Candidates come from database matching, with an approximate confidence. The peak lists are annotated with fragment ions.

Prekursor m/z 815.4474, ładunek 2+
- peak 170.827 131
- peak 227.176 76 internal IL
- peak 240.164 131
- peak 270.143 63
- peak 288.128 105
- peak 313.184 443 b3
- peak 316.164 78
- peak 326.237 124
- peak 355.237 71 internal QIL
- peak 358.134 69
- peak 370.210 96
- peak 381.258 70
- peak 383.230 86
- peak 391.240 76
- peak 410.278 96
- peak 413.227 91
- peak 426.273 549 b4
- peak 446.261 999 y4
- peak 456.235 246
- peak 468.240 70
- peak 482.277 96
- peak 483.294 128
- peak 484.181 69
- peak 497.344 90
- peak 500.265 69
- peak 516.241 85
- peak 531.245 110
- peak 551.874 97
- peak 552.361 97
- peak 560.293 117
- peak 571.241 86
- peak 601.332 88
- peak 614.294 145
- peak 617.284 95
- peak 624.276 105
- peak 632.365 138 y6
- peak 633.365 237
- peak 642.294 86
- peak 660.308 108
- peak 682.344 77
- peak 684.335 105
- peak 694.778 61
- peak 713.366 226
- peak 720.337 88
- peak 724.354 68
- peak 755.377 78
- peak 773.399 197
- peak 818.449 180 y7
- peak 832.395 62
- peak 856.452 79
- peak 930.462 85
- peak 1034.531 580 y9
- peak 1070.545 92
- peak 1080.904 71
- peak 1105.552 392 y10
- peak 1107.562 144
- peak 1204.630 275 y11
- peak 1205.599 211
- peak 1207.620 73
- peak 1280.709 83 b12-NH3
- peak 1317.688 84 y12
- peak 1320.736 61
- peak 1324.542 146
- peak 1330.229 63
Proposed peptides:
1) AQILVADTWSVLEGK - 99%
Calculated monoisotopic mass: 1628.8774 Da
Intensity explained: 42%
Backbone bonds with an ion: 7 of 14
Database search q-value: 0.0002
From protein: Queuosine 5'-phosphate N-glycosylase/hydrolase (QNG1, Q5T6V5)
Residues: 209-223
Neutral mass: 1628.880 Da

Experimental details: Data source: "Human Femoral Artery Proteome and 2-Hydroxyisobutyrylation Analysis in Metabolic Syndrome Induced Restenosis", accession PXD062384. The material is from Homo sapiens. The digest was prepared with trypsin. Measured on timsTOF Pro. Peaks come from MaxQuant's processed lists, in which most multiply charged fragments are given as 1+.